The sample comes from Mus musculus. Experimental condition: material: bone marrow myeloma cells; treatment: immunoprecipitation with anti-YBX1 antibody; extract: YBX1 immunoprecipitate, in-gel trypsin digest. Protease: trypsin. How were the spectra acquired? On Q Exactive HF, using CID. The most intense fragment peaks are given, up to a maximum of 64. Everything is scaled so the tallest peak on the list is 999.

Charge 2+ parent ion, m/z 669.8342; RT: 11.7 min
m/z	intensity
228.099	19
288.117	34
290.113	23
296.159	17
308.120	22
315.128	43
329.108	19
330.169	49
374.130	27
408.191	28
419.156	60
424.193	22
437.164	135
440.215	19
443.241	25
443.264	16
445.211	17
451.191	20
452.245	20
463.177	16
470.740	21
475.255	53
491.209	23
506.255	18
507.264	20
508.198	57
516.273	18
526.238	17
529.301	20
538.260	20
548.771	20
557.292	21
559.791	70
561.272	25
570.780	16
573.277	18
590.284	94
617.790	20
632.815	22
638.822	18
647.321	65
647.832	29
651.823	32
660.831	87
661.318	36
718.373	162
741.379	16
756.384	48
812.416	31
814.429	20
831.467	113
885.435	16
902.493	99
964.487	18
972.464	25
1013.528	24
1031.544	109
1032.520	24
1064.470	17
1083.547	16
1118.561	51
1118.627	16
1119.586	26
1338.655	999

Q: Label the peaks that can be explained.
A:
m/z 288.12: internal SEA
m/z 290.11: b2-H2O
m/z 308.12: b2
m/z 315.13: internal DAQ
m/z 419.16: b3-H2O
m/z 424.19: b7-NH3++
m/z 437.16: b3
m/z 443.24: y8-NH3++
m/z 475.26: y4
m/z 507.26: y9-H2O++
m/z 508.20: b4
m/z 516.27: y9++
m/z 559.79: y10++
m/z 590.28: y5
m/z 660.83: parent-H2O++
m/z 661.32: parent-NH3++
m/z 718.37: y6
m/z 814.43: y7-NH3
m/z 831.47: y7
m/z 902.49: y8
m/z 1013.53: y9-H2O
m/z 1031.54: y9
m/z 1118.56: y10
m/z 1338.66: parent

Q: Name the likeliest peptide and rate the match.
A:
#1 [Carbamidomethyl]-YSEALKDAQEK (fairly high, 85%)

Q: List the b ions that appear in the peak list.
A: b2, b3 and b4.

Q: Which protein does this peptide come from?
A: Tropomyosin alpha-3 chain (Tpm3, P21107), residues 61 to 71 (not unique: other genes encoding it, 1).